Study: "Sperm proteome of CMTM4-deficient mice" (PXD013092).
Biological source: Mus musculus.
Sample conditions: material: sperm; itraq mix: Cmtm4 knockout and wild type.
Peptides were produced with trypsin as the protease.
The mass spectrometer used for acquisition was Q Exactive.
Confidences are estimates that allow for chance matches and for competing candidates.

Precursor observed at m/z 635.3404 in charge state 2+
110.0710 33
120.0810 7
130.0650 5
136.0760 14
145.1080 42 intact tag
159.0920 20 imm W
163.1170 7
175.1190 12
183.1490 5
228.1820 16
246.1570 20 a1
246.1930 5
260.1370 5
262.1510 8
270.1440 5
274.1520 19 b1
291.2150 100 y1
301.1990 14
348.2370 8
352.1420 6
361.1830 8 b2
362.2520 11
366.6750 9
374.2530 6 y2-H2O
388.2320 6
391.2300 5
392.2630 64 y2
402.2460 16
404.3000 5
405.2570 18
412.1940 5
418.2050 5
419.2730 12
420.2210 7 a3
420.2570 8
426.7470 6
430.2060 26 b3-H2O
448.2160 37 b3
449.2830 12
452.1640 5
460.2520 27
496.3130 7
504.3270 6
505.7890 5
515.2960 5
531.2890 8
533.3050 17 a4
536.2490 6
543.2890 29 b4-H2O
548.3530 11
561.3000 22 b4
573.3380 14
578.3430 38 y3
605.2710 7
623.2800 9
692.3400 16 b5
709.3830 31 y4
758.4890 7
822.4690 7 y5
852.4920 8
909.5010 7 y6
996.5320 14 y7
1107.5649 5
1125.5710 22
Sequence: (+144.10)-ESSIMWTK(+144.10) (prob. 99%)
Mods: an iTRAQ 4-plex tag on the N-terminus and an iTRAQ 4-plex tag on K8
Elemental formula: C51[13C]6H92N12[15N]2O16S
Theoretical neutral mass: 1268.6678 Da
Mass error: -1.3 ppm
Share of listed intensity explained: 56%
Bond coverage: 7 of 7
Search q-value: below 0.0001
Protein match: Dynein axonemal intermediate chain 2 (Dnai2, A2AC93)
Location: 397-404
Measured neutral mass: 1268.666 Da